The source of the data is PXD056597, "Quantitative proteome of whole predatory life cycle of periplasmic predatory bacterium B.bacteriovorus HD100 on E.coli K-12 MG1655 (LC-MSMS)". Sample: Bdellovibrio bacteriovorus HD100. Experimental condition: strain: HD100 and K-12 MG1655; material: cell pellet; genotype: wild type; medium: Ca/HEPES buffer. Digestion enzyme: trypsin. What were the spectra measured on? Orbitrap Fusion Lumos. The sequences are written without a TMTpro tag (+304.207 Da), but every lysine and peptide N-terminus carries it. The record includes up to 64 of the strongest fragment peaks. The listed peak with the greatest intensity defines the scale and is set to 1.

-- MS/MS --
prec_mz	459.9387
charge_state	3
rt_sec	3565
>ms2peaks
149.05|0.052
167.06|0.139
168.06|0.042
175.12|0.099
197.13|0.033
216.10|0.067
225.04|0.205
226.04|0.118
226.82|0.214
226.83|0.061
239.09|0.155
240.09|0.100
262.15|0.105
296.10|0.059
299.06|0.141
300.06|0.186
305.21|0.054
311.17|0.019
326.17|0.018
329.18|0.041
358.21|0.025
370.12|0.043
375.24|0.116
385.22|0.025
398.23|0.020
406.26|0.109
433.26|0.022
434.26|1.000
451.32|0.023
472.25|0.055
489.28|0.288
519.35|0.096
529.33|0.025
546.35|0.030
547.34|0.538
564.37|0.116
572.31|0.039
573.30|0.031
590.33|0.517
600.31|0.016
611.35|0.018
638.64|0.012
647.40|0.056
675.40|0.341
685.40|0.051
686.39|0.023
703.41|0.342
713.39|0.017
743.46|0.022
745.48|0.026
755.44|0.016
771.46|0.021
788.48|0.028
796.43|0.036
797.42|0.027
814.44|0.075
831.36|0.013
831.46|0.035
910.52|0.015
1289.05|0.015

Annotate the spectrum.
{"434.26": "b1", "547.34": "b2", "590.33": "y5", "703.41": "y6", "675.40": "b3", "489.28": "y4", "375.24": "y3", "406.26": "a1", "262.15": "y2", "175.12": "y1", "519.35": "a2", "814.44": "y7-NH3", "216.10": "int TN", "647.40": "a3", "472.25": "y4-NH3", "305.21": "intact tag", "685.40": "y6-H2O", "329.18": "int LTN", "572.31": "y5-H2O", "831.46": "y7", "573.30": "y5-NH3", "788.48": "b4", "358.21": "y3-NH3", "529.33": "b2-H2O", "771.46": "b4-NH3", "311.17": "int LTN-H2O"}

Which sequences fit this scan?
1. EIQLTNISR [99%]

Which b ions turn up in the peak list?
b1, b2, b3 and b4.